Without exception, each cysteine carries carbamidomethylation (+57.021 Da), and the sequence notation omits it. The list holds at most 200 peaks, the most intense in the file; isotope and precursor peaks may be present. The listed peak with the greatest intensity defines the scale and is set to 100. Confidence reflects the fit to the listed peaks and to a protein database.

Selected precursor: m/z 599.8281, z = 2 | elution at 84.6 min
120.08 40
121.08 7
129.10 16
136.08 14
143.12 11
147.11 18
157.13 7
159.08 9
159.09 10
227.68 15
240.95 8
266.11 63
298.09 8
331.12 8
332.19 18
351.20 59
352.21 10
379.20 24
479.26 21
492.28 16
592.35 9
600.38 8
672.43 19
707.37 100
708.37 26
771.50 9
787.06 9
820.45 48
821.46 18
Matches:
- (-17.03)-QGPLLDLFGQK	0.99
Chemical formula: C56H87N13O16; Calculated monoisotopic mass: 1197.6394 Da; Error: +1.9 ppm; Share of listed intensity explained: 74%; Backbone bonds with an ion: 7 of 10; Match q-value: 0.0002; Protein match: Unconventional myosin-XVB (MYO15B, Q96JP2); Organism: Homo sapiens; Neutral mass: 1197.642 Da; Residues whose order the peaks leave open: Q1-P3, G9-Q10
Assigned peaks: y1 +K 147.11, y3 +GQ 332.19, y4 +F 479.26, y5 +L 592.35, y6 +D 707.37, y7 +L 820.45, b3 +(-17.03)-QGP 266.11, b4 +L 379.20, b5 +L 492.28, y1-H2O 129.10, a4 351.20, F immonium 120.08, F immonium isotope 121.08, y6 isotope 708.37

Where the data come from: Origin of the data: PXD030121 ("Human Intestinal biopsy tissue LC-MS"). The sample derives from Homo sapiens. Sample conditions: material: colon biopsy tissue; clinical group: severe ulcerative colitis; treatment: none (no infliximab history). Digestion: trypsin. The instrument was Orbitrap Exploris 480, and the fragmentation method was HCD.